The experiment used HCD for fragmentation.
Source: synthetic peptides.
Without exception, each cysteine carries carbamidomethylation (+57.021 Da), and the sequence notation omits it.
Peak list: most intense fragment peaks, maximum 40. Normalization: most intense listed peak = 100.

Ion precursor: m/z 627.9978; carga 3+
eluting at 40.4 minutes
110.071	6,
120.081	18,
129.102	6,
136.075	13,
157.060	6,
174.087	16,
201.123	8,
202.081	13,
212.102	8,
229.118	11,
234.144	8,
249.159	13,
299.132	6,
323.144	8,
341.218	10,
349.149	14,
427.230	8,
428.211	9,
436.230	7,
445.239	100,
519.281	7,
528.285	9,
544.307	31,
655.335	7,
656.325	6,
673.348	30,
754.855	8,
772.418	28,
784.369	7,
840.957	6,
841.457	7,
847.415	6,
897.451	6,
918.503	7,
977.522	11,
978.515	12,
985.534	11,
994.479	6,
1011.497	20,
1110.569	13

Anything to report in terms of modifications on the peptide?
Modifications to report: none.

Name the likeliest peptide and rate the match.
NSFIGHQLGGVVEVPNSK
Conf.: 99%
Alternatives: none close

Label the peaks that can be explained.
445.239  y4
544.307  y5
673.348  y6
772.418  y7
1011.497  b10
120.081  F immonium
174.087  a2
349.149  b3
1110.569  b11
202.081  b2
229.118  internal VE
985.534  y10
428.211  y4-NH3
201.123  internal VE-CO
234.144  y2
427.230  y4-H2O
212.102  internal PN
323.144  internal GHQ
841.457  y16²⁺ iso1
436.230  internal IGHQ
655.335  y6-H2O
784.369  b7
994.479  b10-NH3
299.132  internal PNS
840.957  y16²⁺
897.451  b8
110.071  H immonium
129.102  y1-H2O

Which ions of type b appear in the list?
b2, b3, b7, b8, b10 and b11.

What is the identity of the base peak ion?
At m/z 445.239: y4, corresponding to the last 4 residues (PNSK), charge 1+.